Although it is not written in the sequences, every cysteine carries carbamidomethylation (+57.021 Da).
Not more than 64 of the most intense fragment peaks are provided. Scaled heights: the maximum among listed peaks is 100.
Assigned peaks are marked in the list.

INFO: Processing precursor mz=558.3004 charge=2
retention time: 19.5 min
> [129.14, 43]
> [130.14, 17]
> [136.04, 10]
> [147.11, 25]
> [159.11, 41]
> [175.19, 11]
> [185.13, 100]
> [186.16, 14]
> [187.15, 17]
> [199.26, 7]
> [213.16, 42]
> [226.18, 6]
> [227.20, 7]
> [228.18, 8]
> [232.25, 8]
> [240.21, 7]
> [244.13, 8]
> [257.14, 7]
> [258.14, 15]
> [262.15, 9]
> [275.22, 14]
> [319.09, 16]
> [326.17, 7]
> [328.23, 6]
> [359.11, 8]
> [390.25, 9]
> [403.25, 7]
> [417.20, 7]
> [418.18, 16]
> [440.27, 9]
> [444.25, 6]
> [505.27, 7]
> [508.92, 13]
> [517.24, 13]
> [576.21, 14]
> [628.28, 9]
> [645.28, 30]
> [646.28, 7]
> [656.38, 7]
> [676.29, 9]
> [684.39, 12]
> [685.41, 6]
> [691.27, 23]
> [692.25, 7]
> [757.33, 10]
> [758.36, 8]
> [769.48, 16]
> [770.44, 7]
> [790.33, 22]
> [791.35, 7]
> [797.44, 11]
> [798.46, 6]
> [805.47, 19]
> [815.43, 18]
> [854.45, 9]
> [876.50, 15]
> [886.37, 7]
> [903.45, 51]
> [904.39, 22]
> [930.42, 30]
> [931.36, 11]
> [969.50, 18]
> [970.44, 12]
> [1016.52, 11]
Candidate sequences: unassigned
Measured neutral mass: 1114.586 Da

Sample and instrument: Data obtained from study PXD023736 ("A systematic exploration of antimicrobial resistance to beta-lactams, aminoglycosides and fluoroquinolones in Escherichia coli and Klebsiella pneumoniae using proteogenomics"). This sample is of Escherichia coli origin. Recorded for this sample: material: cell pellet; medium: Mueller-Hinton II broth; time: overnight culture. Digestion was done with trypsin. The instrument in this experiment was Orbitrap Fusion Lumos; ions were fragmented by HCD. Fragment masses are of low resolution, good to about 0.5 m/z.